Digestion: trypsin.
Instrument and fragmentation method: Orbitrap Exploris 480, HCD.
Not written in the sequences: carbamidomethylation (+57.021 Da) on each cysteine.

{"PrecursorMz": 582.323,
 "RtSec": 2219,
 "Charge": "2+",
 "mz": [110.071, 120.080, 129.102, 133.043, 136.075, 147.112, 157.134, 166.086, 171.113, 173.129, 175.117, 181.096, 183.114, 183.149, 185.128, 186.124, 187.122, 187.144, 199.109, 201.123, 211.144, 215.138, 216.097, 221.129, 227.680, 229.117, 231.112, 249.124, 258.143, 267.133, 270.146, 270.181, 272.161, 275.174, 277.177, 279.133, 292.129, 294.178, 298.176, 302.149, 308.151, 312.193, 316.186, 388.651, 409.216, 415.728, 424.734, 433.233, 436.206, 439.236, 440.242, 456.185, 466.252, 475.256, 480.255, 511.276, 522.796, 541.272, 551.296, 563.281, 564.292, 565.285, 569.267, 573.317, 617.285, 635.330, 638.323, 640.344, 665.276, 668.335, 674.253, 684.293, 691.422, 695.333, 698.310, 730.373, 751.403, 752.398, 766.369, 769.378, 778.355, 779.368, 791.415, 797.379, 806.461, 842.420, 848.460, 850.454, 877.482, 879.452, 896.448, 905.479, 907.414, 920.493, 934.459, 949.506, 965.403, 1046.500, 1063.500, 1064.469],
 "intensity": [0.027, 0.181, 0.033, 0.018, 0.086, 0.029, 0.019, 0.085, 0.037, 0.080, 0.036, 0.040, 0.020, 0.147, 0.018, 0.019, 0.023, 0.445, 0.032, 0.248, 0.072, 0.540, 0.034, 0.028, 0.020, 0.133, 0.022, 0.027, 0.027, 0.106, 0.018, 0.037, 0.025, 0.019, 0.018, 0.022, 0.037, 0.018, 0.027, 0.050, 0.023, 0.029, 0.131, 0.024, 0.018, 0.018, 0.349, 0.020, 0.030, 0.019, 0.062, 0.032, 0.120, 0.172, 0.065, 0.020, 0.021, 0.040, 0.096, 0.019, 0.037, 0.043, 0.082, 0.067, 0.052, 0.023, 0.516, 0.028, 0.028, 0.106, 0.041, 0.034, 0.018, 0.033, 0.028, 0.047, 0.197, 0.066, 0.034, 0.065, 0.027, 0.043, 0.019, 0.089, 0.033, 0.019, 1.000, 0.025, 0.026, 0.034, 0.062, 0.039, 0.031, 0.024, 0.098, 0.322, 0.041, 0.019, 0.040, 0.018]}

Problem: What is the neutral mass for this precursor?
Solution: The calculation (m/z − 1.00728) × 2 returns 1162.631 Da.

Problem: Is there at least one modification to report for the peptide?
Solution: No reportable modification.

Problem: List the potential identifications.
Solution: TLTPISAAYAR (confidence 0.99)

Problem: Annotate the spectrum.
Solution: immonium Y 136.075, internal TP-CO 171.113, internal IS-CO 173.129, y1 175.117, internal TP-H2O 181.096, internal IS-H2O 183.114, internal PI-CO 183.149, a2 187.144, internal TP 199.109, internal IS 201.123, internal PI 211.144, b2 215.138, internal ISA 272.161, internal LTP-H2O 294.178, b3-H2O 298.176, internal LTP 312.193, b3 316.186, y3 409.216, y8-H2O^2 415.728, y8^2 424.734, y9-H2O^2 466.252, y9^2 475.256, y4 480.255, y10-H2O^2 522.796, y5 551.296, parent-H2O^2 573.317, y6 638.323, y7 751.403, y8 848.460, y9 949.506

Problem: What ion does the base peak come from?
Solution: m/z 848.460 corresponds to y8, i.e. the last 8 residues (PISAAYAR), charge 1+.

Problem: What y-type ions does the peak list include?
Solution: y1, y3, y4, y5, y6, y7, y8 and y9.

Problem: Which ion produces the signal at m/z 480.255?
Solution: m/z 480.255 represents y4, namely the last 4 residues (AYAR), charge 1+.

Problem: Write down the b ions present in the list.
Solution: b2 and b3.